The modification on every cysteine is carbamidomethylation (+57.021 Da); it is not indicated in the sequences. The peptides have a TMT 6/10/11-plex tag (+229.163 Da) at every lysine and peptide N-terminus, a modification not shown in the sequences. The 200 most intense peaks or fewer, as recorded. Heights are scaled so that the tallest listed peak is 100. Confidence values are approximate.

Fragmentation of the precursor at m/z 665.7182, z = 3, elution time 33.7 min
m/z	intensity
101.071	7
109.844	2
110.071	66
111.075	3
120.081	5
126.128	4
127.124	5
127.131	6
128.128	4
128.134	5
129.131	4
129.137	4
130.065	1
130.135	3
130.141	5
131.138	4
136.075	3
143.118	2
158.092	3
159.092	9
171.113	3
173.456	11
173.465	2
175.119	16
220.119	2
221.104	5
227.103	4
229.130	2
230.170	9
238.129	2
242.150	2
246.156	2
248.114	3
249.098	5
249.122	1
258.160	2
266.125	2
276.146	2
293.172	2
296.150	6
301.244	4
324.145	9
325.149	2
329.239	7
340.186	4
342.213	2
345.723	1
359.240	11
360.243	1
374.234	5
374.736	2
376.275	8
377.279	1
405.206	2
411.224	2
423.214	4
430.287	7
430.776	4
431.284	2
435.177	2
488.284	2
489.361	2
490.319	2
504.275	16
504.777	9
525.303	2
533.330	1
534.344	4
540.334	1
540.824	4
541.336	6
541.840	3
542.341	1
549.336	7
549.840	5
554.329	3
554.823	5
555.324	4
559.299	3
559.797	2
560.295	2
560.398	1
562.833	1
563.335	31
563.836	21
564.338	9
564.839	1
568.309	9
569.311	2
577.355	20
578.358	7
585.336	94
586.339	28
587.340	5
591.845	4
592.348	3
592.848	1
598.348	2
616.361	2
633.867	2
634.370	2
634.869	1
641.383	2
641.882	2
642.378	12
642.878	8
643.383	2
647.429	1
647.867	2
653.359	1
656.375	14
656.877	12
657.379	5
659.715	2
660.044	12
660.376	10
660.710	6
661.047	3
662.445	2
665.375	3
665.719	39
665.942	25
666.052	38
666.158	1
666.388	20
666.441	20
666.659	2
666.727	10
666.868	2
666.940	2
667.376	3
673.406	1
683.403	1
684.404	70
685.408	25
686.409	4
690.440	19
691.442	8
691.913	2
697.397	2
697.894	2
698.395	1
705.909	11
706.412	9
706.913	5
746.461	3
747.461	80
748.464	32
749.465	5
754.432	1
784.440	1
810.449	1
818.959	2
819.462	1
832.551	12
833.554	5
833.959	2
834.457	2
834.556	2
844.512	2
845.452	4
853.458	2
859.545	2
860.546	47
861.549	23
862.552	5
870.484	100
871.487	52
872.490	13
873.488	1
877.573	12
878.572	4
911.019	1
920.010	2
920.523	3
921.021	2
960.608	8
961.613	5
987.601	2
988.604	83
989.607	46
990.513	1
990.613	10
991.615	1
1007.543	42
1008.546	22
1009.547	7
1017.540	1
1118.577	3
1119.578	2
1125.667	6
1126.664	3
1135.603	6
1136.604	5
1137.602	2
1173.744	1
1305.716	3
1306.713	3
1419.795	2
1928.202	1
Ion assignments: 175.119 (y1 +R), 246.156 (y2 +A), 359.240 (y3 +L), 488.284 (y4 +E), 585.336 (y5 +P), 293.172 (y5++), 684.404 (y6 +V), 870.484 (y7 +W), 1007.543 (y8 +H), 504.275 (y8++), 1135.603 (y9 +Q), 568.309 (y9++), 1305.716 (y11 +GL), 653.359 (y11++), 833.959 (y14++ +TFL), 329.239 (b1 +V), 430.287 (b2 +T), 577.355 (b3 +F), 690.440 (b4 +L), 747.461 (b5 +G), 860.546 (b6 +L), 988.604 (b7 +Q), 1125.667 (b8 +H), 563.335 (b8++), 656.375 (b9++ +W), 705.909 (b10++ +V), 754.432 (b11++ +P), 818.959 (b12++ +E), 911.019 (b14++ +LA), 158.092 (y1-NH3), 229.130 (y2-NH3), 342.213 (y3-NH3), 667.376 (y6-NH3), 853.458 (y7-NH3), 990.513 (y8-NH3), 1118.577 (y9-NH3), 559.299 (y9-H2O++), 554.329 (b8-H2O++), 554.823 (b8-NH3++), 647.867 (b9-NH3++), 697.397 (b10-NH3++), 810.449 (b12-NH3++), 301.244 (a1), 662.445 (a4), 832.551 (a6), 960.608 (a7), 659.715 (prec-H2O+++), 660.044 (prec-NH3+++), 665.719 (prec+++), 143.118 (internal-LG-CO), 171.113 (internal-LG), 227.103 (internal-PE), 238.129 (internal-QH-CO), 242.150 (internal-LQ), 249.122 (internal-TF), 266.125 (internal-QH), 296.150 (internal-HW-CO), 324.145 (internal-HW), 340.186 (internal-PEL), 411.224 (internal-PELA), 423.214 (internal-HWV), 101.071 (Q immonium), 110.071 (H immonium), 120.081 (F immonium), 159.092 (W immonium), 230.170 (intact tag), 126.128 (tag reporter), 127.124 (tag reporter), 127.131 (tag reporter), 128.128 (tag reporter), 128.134 (tag reporter), 129.131 (tag reporter), 129.137 (tag reporter), 130.135 (tag reporter), 130.141 (tag reporter), 131.138 (tag reporter), 111.075 (H immonium M+1), 325.149 (internal-HW M+1), 360.243 (y3 M+1), 504.777 (y8++ M+1), 555.324 (b8-NH3++ M+1), 559.797 (y9-H2O++ M+1), 560.295 (y9-H2O++ M+2), 563.836 (b8++ M+1), 564.338 (b8++ M+2), 564.839 (b8++ M+3), 578.358 (b3 M+1), 586.339 (y5 M+1), 587.340 (y5 M+2), 656.877 (b9++ M+1), 657.379 (b9++ M+2), 660.376 (prec-NH3+++ M+1), 660.710 (prec-NH3+++ M+2), 661.047 (prec-NH3+++ M+3), 666.052 (prec+++ M+1), 666.388 (prec+++ M+2), 666.727 (prec+++ M+3), 685.408 (y6 M+1), 686.409 (y6 M+2), 691.442 (b4 M+1), 697.894 (b10-NH3++ M+1), 698.395 (b10-NH3++ M+2), 706.412 (b10++ M+1), 706.913 (b10++ M+2), 748.464 (b5 M+1), 749.465 (b5 M+2), 819.462 (b12++ M+1), 833.554 (a6 M+1), 834.457 (y14++ M+1), 834.556 (a6 M+2), 861.549 (b6 M+1), 862.552 (b6 M+2), 871.487 (y7 M+1), 872.490 (y7 M+2), 873.488 (y7 M+3), 961.613 (a7 M+1), 989.607 (b7 M+1), 990.613 (b7 M+2), 991.615 (b7 M+3), 1008.546 (y8 M+1), 1009.547 (y8 M+2), 1119.578 (y9-NH3 M+1), 1126.664 (b8 M+1), 1136.604 (y9 M+1), 1137.602 (y9 M+2), 1306.713 (y11 M+1)
Candidate sequences:
  VTFLGLQHWVPELAR (near certain)
Mods: only the fixed ones; Formula: C92[13C]4H148N23[15N]O22; Monoisotopic mass: 1994.1305 Da; Mass error: +1.2 ppm; Cleavages seen: 14 of 14; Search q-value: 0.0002; Protein: Lactadherin (MFGE8, Q08431); Measured neutral mass: 1994.133 Da; Residues the ladder does not order: none

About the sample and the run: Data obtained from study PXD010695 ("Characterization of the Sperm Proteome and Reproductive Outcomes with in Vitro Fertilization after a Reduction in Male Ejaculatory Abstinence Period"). The sample was taken from Homo sapiens. Recorded for this sample: material: sperm from semen; clinical group: normal. The enzyme used for digestion was trypsin. Fragmentation by HCD; spectra measured on Orbitrap Fusion.